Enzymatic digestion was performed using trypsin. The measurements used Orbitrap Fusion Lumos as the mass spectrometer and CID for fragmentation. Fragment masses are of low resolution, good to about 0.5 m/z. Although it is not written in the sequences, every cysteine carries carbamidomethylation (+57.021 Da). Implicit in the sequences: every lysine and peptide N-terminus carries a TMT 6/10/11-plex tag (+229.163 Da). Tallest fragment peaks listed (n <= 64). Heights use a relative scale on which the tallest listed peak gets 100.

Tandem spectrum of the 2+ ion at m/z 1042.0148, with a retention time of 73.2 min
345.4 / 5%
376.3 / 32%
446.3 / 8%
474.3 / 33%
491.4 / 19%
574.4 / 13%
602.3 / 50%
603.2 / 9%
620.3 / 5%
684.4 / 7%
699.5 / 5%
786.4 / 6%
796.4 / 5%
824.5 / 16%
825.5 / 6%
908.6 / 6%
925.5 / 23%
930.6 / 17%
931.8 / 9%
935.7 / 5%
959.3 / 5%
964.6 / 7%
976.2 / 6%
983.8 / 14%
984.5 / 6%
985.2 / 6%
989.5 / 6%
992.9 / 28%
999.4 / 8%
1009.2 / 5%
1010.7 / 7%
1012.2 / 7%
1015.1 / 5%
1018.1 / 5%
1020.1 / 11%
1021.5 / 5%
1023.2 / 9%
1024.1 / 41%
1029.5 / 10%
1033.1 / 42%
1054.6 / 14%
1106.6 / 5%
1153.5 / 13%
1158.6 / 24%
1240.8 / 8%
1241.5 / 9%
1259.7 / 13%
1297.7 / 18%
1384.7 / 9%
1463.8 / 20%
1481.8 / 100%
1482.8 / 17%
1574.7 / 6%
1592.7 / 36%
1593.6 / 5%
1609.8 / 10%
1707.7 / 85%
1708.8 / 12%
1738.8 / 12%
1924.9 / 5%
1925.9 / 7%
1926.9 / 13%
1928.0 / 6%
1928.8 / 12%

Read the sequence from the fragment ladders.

The precursor m/z of 1042.0148 at charge 2+ translates to a neutral mass of 2082.015 Da.

y ions: C-terminus first, starting mass water plus a proton (19.018):
y1 376.3: +357.3 = K(+229.16)
y2 491.4: +115.1 = D
y3 620.3: +128.9 = E
y5 824.5: +204.2 = a gap that could be F + G, or G + M(+15.99)
y6 925.5: +101.0 = T
y7 1054.6: +129.1 = E
y8 1153.5: +98.9 = V
y9 1240.8: +87.3 = S
y10 1297.7: +56.9 = G
y11 1384.7: +87.0 = S
y12 1481.8: +97.1 = P
y13 1609.8: +128.0 = Q
y14 1738.8: +129.0 = E
Last y -> MH+ (whole peptide): 344.2 = D with the terminal +229.16

The b series is read from the N-terminus and starts from a proton (1.007):
b1 345.4: +344.4 = D with the terminal +229.16
b2 474.3: +128.9 = E
b3 602.3: +128.0 = Q
b4 699.5: +97.2 = P
b5 786.4: +86.9 = S
b7 930.6: +144.2 = a gap that could be G + S
b8 1029.5: +98.9 = V
b9 1158.6: +129.1 = E
b10 1259.7: +101.1 = T
b12 1463.8: +204.1 = a gap that could be F + G, or G + M(+15.99)
b13 1592.7: +128.9 = E
b14 1707.7: +115.0 = D
Subtract the last b ion from the whole peptide (MH+, less water): 357.3 = K(+229.16)

So far the sequence reads DEQPSGSVET<204.1>EDK, with masses in place of the unread parts.

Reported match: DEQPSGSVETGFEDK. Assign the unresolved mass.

204.1: GF, 204.090 by calculation
The whole peptide comes to 2082.016 Da, against 2082.015 measured.

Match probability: 99%
Peak annotations: y1+ (376.3), y2+ (491.4), y3+ (620.3), y5+ (824.5), y6+ (925.5), y7+ (1054.6), y8+ (1153.5), y9+ (1240.8), y10+ (1297.7), y11+ (1384.7), y12+ (1481.8), y13+ (1609.8), y14+ (1738.8), b1+ (345.4), b2+ (474.3), b3+ (602.3), b4+ (699.5), b5+ (786.4), b7+ (930.6), b8+ (1029.5), b9+ (1158.6), b10+ (1259.7), b12+ (1463.8), b13+ (1592.7), b14+ (1707.7), y6-NH3+ (908.6), y13-H2O++ (796.4), b13-H2O+ (1574.7), a2+ (446.3), a3+ (574.4), prec-H2O++ (1033.1), b3+ 13C (603.2), b7+ 13C (931.8), y12+ 13C (1482.8), b13+ 13C (1593.6), b14+ 13C (1708.8)